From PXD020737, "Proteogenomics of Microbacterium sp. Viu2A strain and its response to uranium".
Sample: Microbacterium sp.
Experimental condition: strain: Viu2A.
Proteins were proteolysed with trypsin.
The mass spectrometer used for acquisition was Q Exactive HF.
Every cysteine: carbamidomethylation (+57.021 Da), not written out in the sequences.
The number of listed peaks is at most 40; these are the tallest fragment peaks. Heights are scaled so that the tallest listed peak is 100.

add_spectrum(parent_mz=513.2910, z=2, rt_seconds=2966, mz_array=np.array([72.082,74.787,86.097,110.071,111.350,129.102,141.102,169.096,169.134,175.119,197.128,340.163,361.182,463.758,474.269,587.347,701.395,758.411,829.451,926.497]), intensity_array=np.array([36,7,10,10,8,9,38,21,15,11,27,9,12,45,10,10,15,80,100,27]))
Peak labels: 72.082 immonium V; 86.097 immonium L/I; 141.102 int(PA-CO); 169.096 int(PA); 169.134 a2; 175.119 y1; 197.128 b2; 340.163 int(PAGN); 361.182 y3; 463.758 y9 2+; 474.269 y4; 587.347 y5; 701.395 y6; 758.411 y7; 829.451 y8; 926.497 y9
Sequence: VPAGNLLGER (0.99)
Mods: none | Elemental formula: C44H76N14O14 | Monoisotopic mass: 1024.5665 Da | Bonds covered: 8 of 9